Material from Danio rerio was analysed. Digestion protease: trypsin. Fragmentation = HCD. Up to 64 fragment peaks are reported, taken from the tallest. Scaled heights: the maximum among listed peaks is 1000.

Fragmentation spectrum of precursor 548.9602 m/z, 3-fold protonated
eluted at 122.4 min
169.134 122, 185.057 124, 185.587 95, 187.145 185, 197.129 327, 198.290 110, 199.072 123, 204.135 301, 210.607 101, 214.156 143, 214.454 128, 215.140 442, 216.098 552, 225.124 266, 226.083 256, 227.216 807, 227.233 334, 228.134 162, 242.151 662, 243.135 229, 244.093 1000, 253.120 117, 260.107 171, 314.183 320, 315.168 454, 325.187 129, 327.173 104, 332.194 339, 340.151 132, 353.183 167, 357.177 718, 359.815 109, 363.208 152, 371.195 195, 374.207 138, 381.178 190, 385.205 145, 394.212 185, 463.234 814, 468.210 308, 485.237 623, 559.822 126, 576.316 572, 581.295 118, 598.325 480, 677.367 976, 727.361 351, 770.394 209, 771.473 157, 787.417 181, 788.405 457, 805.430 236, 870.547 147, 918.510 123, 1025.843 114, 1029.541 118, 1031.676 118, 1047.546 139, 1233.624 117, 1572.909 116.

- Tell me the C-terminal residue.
  The residue is lysine (K).

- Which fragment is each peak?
  y2 +GK 204.135, y3 +Q 332.194, y4 +M 463.234, y5 +L 576.316, y6 +T 677.367, y7 +Q 805.430, y8 +L 918.510, y9 +E 1047.546, b2 +NE 244.093, b3 +L 357.177, b4 +Q 485.237, b5 +I 598.325, b6 +E 727.361, y3-H2O 314.183, y3-NH3 315.168, y7-H2O 787.417, y7-NH3 788.405, y7-H2O++ 394.212, y9-H2O 1029.541, b2-H2O 226.083, b3-NH3 340.151, b4-NH3 468.210, b5-NH3 581.295, a2 216.098, internal TL-CO 187.145, internal TL-H2O 197.129, internal LQ-CO 214.156, internal TL 215.140, internal EL-H2O 225.124, internal LQ 242.151, internal EL 243.135, internal MQ 260.107, internal ELQ-H2O 353.183, internal ELQ 371.195

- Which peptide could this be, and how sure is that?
  NELQIELQTLMQGK (confidence 99%)

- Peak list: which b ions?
  b2, b3, b4, b5 and b6.

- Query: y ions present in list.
  y2, y3, y4, y5, y6, y7, y8 and y9.